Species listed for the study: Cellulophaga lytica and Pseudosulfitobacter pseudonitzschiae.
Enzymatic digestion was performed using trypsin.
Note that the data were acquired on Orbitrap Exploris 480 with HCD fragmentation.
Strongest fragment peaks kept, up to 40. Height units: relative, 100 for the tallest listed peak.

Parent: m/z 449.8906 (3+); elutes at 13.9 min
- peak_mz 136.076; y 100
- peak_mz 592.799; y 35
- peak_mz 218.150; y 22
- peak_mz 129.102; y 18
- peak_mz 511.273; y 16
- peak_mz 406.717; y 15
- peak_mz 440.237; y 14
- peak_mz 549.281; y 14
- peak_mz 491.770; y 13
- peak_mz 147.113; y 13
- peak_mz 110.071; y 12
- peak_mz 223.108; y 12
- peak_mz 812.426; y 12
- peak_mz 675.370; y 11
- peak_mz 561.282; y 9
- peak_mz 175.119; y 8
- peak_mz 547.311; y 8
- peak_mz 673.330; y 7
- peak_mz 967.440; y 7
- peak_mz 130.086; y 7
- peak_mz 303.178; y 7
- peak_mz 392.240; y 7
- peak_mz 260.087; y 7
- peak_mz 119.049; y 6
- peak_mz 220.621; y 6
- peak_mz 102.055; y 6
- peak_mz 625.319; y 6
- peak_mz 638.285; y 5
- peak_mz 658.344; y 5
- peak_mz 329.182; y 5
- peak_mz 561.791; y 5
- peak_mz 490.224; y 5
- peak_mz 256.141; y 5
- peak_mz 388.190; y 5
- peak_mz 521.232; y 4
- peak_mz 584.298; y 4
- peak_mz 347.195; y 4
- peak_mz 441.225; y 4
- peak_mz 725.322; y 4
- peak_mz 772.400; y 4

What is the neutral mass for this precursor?
1346.650 Da; that is (m/z − 1.00728) times 3.

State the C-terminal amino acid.
It is lysine (K).

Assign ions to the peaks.
y(1) 147.113
y(2) 218.150
y(3) 347.195
y(5) 547.311
y(6) 675.370
y(7) 812.426
y(7)²⁺ 406.717
y(9)²⁺ 491.770
y(10)²⁺ 549.281
y(11)²⁺ 592.799
y(1)-H2O 129.102
y(1)-NH3 130.086
y(3)-H2O 329.182
y(6)-NH3 658.344
a(2) 223.108
internal SDG 260.087
Imm-E 102.055
Imm-H 110.071
Imm-Y 136.076

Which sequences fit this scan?
YSDGLHQSIEAK - 99%

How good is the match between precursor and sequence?
By calculation the m/z is 449.8895, which means an error of +2.5 ppm.

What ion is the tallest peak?
Peak m/z 136.076 -> Imm-Y: the immonium ion of tyrosine.